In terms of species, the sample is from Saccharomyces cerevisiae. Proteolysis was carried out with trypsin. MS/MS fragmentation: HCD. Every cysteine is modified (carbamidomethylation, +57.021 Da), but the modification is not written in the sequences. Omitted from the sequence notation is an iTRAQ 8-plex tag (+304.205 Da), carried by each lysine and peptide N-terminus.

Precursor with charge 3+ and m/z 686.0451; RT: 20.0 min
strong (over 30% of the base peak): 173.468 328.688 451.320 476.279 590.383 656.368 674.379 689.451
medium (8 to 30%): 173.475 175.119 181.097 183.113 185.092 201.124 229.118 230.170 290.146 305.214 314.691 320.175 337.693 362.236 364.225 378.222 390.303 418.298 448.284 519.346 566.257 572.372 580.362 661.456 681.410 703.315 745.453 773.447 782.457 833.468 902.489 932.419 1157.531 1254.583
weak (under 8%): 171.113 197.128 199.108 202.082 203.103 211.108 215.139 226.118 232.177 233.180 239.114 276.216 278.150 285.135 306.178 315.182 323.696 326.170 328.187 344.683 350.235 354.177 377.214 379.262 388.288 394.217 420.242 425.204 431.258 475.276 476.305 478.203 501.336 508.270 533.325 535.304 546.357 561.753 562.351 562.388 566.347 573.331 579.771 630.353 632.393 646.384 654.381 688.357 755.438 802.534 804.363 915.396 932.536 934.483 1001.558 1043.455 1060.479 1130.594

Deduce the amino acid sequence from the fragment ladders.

Since the precursor at m/z 686.0451 has charge 3+, its neutral mass is 2055.113 Da.

Start at 19.018 (water plus a proton) and follow the y series from the C-terminus:
y1 175.119: +156.101 = R
y2 290.146: +115.027 = D
y4 566.257: +276.111 = maybe E + F; order not shown
y5 703.315: +137.058 = H
y6 804.363: +101.048 = T
y7 932.419: +128.056 = Q
y8 1060.479: +128.060 = Q
y9 1157.531: +97.052 = P
y10 1254.583: +97.052 = P
What is left from the last y ion to MH+: 801.54 = an unassigned stretch

Reading the b ions from the N-terminus, with a proton (1.007) as the start:
b1 418.298: +417.291 = L/I with the terminal +304.21
b2 519.346: +101.048 = T
b3 590.383: +71.037 = A
b4 689.451: +99.068 = V
b5 802.534: +113.083 = L/I

These singly charged ions give only part of the sequence: LTAVLPPQQTH[276.111]DR. L stands for leucine or isoleucine, which have the same mass.

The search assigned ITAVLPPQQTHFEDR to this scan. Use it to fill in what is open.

276.111: FE, 276.111 by calculation
Whole peptide: calculated 2055.106 Da, measured 2055.113.

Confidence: 0.99
Ion assignments:
175.119,y1
290.146,y2
305.214,intact tag
354.177,internal-PQQ
390.303,a1
418.298,b1
501.336,b2-H2O
519.346,b2
562.388,a3
566.257,y4
572.372,b3-H2O
590.383,b3
661.456,a4
689.451,b4
703.315,y5
802.534,b5
804.363,y6
915.396,y7-NH3
932.419,y7
1043.455,y8-NH3
1060.479,y8
1157.531,y9
1254.583,y10